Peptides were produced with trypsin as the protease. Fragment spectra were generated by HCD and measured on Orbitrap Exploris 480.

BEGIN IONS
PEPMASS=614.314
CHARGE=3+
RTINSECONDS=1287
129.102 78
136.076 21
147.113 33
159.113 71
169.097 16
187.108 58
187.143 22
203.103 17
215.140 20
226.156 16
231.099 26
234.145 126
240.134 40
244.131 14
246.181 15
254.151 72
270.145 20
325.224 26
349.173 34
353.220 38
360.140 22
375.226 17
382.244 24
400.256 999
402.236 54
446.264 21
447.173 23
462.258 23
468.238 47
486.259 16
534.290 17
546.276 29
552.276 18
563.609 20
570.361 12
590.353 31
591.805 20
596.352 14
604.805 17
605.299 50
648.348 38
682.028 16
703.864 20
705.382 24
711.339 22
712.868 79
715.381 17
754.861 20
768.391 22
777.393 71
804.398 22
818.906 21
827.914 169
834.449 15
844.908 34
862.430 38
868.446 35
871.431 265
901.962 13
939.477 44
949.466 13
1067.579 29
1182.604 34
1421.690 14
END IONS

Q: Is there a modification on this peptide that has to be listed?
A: The answer is no.

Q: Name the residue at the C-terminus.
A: Lysine (K)

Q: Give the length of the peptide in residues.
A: 16 amino acid residues.

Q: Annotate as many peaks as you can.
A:
129.102 → y1-H2O+
136.076 → Y immonium
147.113 → y1+
159.113 → a2+
169.097 → b2-H2O+
187.108 → b2+
203.103 → internal-TE-CO
231.099 → internal-TE
234.145 → y2+
244.131 → internal-DK
270.145 → b3-H2O+
349.173 → y3+
360.140 → internal-TEE
447.173 → internal-STEE
462.258 → y4+
486.259 → internal-EIDK
534.290 → y9++
552.276 → y14+++
590.353 → y5+
591.805 → y10++
648.348 → y11++
703.864 → y12-H2O++
705.382 → y6+
712.868 → y12++
768.391 → y13-H2O++
777.393 → y13++
804.398 → b14++
818.906 → y14-H2O++
827.914 → y14++
862.430 → y15-H2O++
868.446 → y7+
871.431 → y15++
939.477 → y8+
1067.579 → y9+
1182.604 → y10+

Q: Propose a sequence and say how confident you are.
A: VSTEEIDKAYDKIDSK
Chance of being right: 0.99